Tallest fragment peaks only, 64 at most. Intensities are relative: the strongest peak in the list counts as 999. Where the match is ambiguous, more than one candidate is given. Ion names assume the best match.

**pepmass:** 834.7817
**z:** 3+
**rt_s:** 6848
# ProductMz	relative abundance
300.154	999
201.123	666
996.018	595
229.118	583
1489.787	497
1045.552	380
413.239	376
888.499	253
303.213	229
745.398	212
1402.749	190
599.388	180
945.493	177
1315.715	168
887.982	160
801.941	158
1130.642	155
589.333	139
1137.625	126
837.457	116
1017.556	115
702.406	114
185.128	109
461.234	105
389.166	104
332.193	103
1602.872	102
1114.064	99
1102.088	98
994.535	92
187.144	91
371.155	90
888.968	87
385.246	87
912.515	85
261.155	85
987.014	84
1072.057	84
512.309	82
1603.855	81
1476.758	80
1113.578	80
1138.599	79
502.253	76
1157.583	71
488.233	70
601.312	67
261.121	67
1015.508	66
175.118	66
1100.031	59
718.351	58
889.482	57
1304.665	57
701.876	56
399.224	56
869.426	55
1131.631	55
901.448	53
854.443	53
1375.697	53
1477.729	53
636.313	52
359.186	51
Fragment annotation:
| m/z | ion |
|---|---|
| 300.154 | b3 |
| 201.123 | a2 |
| 996.018 | y20(2+) |
| 229.118 | b2 |
| 1489.787 | y15 |
| 1045.552 | y21(2+) |
| 413.239 | b4 |
| 745.398 | y15(2+) |
| 1402.749 | y14 |
| 945.493 | y19(2+) |
| 1315.715 | y13 |
| 887.982 | y18(2+) |
| 801.941 | y16(2+) |
| 1130.642 | y11 |
| 589.333 | y6 |
| 1137.625 | y23(2+) |
| 837.457 | y17(2+) |
| 1017.556 | y10 |
| 702.406 | y7 |
| 185.128 | internal IA |
| 461.234 | y5 |
| 389.166 | internal TDTA |
| 332.193 | y4 |
| 1602.872 | y16 |
| 1102.088 | y22(2+) |
| 385.246 | a4 |
| 261.155 | y3 |
| 987.014 | y20-H2O(2+) |
| 512.309 | b5 |
| 701.876 | y14(2+) |
Sequences that fit:
1. DIALVTDTAISSGQLESVIKEAGGK - very strong
Modified residues: none; Formula: C107H184N28O40; Error: +0.3 ppm; Explained intensity: 71%; Bonds covered: 18 of 24; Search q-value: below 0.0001

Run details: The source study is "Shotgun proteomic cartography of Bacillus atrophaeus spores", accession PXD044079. Organism of origin: Bacillus atrophaeus ATCC 9372. Conditions of this sample: strain: ATCC 9372; material: spores; extract: SDS-PAGE single band, trypsin digest. The proteins had been digested by trypsin. Instrument of acquisition: Q Exactive HF.